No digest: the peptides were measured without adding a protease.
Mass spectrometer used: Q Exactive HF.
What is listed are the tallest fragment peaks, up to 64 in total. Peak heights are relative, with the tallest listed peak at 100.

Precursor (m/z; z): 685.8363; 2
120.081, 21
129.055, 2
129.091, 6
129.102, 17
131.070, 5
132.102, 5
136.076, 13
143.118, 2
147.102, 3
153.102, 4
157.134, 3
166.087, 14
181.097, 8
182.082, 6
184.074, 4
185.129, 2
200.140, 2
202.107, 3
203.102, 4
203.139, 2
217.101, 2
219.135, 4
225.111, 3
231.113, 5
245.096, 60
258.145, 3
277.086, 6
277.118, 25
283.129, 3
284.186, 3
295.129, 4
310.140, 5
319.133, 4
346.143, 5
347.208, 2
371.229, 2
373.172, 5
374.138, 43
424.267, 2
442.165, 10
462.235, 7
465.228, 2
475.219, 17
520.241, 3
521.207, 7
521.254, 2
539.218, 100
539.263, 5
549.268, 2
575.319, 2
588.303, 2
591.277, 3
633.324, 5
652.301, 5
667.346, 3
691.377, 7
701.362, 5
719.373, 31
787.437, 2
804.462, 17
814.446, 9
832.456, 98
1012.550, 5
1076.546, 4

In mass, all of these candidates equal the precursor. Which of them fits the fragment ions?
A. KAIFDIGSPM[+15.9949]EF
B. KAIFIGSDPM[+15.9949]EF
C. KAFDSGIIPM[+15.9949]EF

C (KAFDSGIIPM[+15.9949]EF). In terms of matched b and y ions, the counts are 8 for A, 7 for B and 12 for C.

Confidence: 99%
Ions assigned: 120.08 immonium F | 166.09 y1+ | 200.14 b2+ | 217.10 int PM[+15.9949]-CO | 245.10 int PM[+15.9949] | 258.15 int SGI | 277.09 int M[+15.9949]E | 277.12 y2-H2O+ | 295.13 y2+ | 347.21 b3+ | 371.23 int SGII | 373.17 int DSGI | 374.14 int PM[+15.9949]E | 442.17 y3+ | 462.24 b4+ | 475.22 y4-CH4SO+ | 521.21 y4-H2O+ | 539.22 y4+ | 549.27 b5+ | 588.30 y5-CH4SO+ | 652.30 y5+ | 691.38 a7+ | 701.36 b7-H2O+ | 719.37 b7+ | 804.46 a8+ | 814.45 b8-H2O+ | 832.46 b8+ | 1012.55 b10-CH4SO+ | 1076.55 b10+